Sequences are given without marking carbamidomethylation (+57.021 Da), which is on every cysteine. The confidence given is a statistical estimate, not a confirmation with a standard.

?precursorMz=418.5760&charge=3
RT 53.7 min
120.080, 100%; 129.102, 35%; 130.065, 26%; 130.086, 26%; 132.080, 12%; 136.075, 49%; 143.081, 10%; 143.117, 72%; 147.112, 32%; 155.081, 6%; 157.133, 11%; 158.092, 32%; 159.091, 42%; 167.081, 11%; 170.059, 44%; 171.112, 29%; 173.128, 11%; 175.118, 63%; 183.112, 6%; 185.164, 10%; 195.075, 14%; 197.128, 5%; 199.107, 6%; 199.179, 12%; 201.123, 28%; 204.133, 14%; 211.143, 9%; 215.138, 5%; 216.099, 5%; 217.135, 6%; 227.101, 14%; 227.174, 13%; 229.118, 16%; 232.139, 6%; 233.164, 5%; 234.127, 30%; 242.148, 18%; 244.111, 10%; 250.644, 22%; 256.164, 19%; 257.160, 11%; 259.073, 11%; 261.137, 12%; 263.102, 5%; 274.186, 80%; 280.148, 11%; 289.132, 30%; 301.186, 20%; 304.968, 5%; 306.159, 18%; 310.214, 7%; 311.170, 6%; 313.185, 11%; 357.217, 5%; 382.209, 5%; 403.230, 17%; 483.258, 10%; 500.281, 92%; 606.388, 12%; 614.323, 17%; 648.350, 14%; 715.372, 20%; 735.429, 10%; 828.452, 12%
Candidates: {"AVAALLTNPEVR": 0.99}
Mods: none
Elemental formula: C55H96N16O17
Theoretical neutral mass: 1252.7139 Da
Precursor error: -6.2 ppm
Share of listed intensity explained: 40%
Protein's organism: Mus musculus
Precursor neutral mass: 1252.706 Da
Order taken from the database: A1-V2
Fragment matches:
120.080, 100% (?); 129.102, 35% (?); 130.065, 26% (?); 130.086, 26% (?); 132.080, 12% (?); 136.075, 49% (?); 143.081, 10% (?); 143.117, 72% (a2); 147.112, 32% (?); 155.081, 6% (?); 157.133, 11% (?); 158.092, 32% (y1-NH3); 159.091, 42% (?); 167.081, 11% (?); 170.059, 44% (?); 171.112, 29% (b2); 173.128, 11% (?); 175.118, 63% (y1); 183.112, 6% (?); 185.164, 10% (?); 195.075, 14% (?); 197.128, 5% (?); 199.107, 6% (?); 199.179, 12% (?); 201.123, 28% (?); 204.133, 14% (?); 211.143, 9% (?); 215.138, 5% (?); 216.099, 5% (?); 217.135, 6% (?); 227.101, 14% (?); 227.174, 13% (?); 229.118, 16% (?); 232.139, 6% (?); 233.164, 5% (?); 234.127, 30% (?); 242.148, 18% (b3); 244.111, 10% (?); 250.644, 22% (y4++); 256.164, 19% (AAL internal); 257.160, 11% (y2-NH3); 259.073, 11% (?); 261.137, 12% (?); 263.102, 5% (?); 274.186, 80% (y2); 280.148, 11% (?); 289.132, 30% (?); 301.186, 20% (?); 304.968, 5% (?); 306.159, 18% (?); 310.214, 7% (?); 311.170, 6% (?); 313.185, 11% (b4); 357.217, 5% (?); 382.209, 5% (?); 403.230, 17% (y3); 483.258, 10% (y4-NH3); 500.281, 92% (y4); 606.388, 12% (?); 614.323, 17% (y5); 648.350, 14% (?); 715.372, 20% (y6); 735.429, 10% (?); 828.452, 12% (y7)

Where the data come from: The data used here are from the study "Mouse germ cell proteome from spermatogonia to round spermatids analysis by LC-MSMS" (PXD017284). The sample under study is from Mus musculus. Sample details: material: male germ cells; fraction: fraction 3. Proteins were digested with trypsin. MS/MS on Q Exactive HF, fragmentation by HCD.